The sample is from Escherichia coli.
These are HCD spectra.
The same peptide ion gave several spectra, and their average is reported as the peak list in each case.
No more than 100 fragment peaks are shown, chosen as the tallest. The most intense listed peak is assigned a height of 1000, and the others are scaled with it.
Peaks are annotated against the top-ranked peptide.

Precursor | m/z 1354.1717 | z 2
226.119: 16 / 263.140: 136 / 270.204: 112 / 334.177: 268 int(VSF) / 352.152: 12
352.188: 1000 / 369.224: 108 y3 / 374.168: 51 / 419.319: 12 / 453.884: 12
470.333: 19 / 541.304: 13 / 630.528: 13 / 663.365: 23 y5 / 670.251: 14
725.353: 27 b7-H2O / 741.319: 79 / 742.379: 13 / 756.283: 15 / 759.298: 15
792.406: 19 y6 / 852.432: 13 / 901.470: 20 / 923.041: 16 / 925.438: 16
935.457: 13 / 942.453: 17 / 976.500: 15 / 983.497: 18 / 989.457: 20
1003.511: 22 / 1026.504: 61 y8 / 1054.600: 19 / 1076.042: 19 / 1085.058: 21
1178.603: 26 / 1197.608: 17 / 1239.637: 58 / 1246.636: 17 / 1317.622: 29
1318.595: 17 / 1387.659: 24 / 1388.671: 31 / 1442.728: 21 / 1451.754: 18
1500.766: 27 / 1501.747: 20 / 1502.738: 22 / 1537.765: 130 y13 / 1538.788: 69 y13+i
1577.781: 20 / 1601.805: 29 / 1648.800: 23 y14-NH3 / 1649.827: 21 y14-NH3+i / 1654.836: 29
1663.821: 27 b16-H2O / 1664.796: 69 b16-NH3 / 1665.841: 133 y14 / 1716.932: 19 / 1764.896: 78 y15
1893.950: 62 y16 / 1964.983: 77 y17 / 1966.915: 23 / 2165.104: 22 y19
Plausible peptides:
- DALN[Deamidated]QSLAEVQGQINVSFEFFPPR 0.90
Mods: deamidation on N4; Elemental formula: C122H183N31O39; Calculated mass: 2706.3289 Da; Intensity explained: 36%; Bonds covered: 10 of 23; From protein: 5,10-methylenetetrahydrofolate reductase (metF, P0AEZ1); Species: Escherichia coli; Order taken from the database: D1-Q5, S6-L7, G12-V16, S17-F18, P22-R24